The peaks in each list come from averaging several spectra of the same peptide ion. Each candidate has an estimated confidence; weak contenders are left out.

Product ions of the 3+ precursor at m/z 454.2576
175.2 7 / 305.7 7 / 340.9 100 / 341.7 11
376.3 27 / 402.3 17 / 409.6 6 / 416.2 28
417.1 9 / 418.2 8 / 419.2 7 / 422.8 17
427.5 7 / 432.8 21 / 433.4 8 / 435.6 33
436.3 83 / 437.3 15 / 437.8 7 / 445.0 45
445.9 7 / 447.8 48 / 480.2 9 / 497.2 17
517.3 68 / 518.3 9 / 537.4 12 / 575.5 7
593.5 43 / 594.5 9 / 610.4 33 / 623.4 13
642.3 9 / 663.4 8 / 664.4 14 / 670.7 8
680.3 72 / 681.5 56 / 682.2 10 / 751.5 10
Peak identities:
175.2	y1+
305.7	b6++
340.9	y5++ or b7++
376.3	y6++
402.3	y3+
422.8	b8++
432.8	y7++
480.2	b9++
497.2	b5+
517.3	y4+
518.3	y4+ M+1
537.4	b10++
610.4	b6+
663.4	b7-H2O+ or y5-NH3+
664.4	b7-NH3+
680.3	y5+
751.5	y6+
Ranked matches:
* INGIVLAYDNIR (prob. 99%)
Theoretical neutral mass: 1359.7510 Da
Share of listed intensity explained: 48%
Protein match: DNA-directed RNA polymerase I subunit rpa43 (rpa43, O43036)
Taxon: Schizosaccharomyces pombe

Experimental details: The sample was taken from Schizosaccharomyces pombe. Ions fragmented via CID. Fragments were measured at unit resolution, so match them within 0.5 m/z.